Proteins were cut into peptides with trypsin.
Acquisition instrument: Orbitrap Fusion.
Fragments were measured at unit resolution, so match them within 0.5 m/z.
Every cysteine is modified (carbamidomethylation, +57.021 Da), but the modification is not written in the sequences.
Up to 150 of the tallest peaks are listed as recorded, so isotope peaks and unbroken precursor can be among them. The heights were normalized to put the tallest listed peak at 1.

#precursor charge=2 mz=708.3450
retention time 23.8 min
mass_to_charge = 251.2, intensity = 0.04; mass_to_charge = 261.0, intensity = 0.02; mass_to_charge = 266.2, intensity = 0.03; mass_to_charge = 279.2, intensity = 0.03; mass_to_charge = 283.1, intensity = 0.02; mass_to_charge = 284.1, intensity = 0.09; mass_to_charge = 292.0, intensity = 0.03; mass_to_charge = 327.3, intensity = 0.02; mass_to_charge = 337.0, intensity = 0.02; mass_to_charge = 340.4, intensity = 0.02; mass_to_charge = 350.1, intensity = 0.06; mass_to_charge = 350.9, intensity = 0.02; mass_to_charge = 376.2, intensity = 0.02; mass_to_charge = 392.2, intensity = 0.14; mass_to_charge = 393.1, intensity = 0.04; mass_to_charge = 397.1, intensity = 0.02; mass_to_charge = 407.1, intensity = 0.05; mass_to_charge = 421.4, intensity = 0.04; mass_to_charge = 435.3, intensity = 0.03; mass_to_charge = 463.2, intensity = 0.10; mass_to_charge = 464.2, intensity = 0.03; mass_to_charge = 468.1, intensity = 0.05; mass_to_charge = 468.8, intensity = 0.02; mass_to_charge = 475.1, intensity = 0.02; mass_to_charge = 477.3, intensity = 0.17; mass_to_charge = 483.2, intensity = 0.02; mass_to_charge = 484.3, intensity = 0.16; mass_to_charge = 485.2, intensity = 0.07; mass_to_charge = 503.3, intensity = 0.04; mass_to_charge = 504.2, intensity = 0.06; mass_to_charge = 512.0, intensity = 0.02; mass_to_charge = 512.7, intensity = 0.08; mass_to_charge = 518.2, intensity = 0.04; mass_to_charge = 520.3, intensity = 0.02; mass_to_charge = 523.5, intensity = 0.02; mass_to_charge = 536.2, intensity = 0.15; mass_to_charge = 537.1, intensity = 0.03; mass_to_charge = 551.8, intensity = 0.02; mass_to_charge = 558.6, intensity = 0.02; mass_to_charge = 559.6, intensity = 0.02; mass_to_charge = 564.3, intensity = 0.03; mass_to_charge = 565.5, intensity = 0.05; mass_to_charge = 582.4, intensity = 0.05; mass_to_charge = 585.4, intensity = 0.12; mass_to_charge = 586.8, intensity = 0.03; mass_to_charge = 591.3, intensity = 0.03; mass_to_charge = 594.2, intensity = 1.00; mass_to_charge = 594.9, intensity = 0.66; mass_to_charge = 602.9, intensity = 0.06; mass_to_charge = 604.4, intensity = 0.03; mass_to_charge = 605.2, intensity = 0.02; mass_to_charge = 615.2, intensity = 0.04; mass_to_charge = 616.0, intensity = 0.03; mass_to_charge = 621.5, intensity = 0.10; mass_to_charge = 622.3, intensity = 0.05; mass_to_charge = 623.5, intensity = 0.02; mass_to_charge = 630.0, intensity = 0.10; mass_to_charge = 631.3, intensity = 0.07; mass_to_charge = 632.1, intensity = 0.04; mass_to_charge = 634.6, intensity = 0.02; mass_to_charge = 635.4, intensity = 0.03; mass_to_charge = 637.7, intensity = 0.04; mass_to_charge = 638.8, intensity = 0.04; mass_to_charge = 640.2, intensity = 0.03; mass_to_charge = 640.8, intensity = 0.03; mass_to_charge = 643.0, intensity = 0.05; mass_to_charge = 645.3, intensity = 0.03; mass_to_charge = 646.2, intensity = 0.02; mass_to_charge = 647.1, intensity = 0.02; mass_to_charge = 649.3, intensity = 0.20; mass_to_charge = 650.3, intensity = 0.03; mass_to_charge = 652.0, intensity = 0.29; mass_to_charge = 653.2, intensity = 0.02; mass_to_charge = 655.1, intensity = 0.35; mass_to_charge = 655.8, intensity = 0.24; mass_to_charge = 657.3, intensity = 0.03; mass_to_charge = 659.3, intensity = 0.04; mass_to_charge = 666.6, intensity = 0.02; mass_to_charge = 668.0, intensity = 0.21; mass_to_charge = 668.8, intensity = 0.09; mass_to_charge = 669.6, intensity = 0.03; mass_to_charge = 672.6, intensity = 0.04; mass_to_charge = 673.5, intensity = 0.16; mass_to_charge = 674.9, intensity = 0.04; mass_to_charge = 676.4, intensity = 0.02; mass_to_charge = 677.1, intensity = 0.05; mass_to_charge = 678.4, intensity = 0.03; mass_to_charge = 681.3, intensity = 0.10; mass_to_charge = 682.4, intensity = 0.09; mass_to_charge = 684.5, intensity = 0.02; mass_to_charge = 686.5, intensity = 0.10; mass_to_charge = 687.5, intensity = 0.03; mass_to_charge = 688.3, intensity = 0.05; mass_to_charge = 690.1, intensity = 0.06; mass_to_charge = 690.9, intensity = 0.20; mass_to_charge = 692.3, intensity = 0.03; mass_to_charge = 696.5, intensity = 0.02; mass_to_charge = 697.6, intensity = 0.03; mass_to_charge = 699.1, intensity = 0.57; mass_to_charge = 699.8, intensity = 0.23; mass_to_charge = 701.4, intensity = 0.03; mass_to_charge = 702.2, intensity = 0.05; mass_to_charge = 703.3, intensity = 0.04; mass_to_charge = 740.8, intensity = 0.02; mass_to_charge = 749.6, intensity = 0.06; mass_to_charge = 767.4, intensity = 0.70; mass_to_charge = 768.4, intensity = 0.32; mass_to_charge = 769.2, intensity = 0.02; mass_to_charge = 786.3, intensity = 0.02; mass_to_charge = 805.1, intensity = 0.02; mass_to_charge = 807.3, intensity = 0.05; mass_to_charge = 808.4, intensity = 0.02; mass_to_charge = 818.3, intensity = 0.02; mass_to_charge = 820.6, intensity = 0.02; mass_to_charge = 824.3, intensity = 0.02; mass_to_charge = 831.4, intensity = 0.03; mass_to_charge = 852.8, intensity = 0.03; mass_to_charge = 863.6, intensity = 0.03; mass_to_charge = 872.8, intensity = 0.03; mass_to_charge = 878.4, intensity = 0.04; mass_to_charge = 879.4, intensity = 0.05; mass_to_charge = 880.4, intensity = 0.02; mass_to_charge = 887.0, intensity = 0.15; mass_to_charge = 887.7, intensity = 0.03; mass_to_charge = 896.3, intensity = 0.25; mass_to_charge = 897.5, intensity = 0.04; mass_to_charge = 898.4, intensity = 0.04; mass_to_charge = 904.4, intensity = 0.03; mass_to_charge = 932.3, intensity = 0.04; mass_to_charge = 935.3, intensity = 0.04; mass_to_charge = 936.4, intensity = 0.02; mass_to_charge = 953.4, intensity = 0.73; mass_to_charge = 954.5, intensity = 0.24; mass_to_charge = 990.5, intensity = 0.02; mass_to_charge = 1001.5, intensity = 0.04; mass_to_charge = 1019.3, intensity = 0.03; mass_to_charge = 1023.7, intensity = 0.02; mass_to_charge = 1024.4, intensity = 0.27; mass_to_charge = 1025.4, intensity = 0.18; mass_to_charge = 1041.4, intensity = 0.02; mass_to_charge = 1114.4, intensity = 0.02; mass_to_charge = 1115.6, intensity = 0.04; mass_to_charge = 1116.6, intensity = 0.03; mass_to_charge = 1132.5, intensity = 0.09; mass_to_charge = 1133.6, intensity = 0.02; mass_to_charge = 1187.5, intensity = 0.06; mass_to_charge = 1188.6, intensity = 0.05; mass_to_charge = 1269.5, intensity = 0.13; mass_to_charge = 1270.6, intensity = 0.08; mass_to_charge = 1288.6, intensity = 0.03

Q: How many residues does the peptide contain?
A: 13 residues long.

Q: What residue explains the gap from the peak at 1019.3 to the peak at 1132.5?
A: Between the peaks lies a gap of 113.2, matching leucine or isoleucine (L/I), for which the residue mass is 113.1.

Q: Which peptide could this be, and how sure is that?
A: {"IDYAGEGPESLHK": "high, 99%"}

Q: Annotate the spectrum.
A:
594.2  y11^2+
953.4  y9
767.4  y7
699.1  precursor-18^2+
768.4  y7 isotope
652.0  y12^2+
1024.4  y10
896.3  y8
954.5  y9 isotope
649.3  b6
1025.4  y10 isotope
477.3  y9^2+
484.3  y4
392.2  b3
1269.5  b12
585.4  y11-18^2+
463.2  b4
284.1  y2
1132.5  b11
512.7  y10^2+
1270.6  b12 isotope
631.3  b6-18
485.2  y4 isotope
1187.5  y11
688.3  b7-18
1188.6  y11 isotope
393.1  b3 isotope
878.4  y8-18
932.3  b9
1001.5  b10-18
1019.3  b10
650.3  b6 isotope
435.3  a4
464.2  b4 isotope
397.1  y3
1133.6  b11 isotope
520.3  b5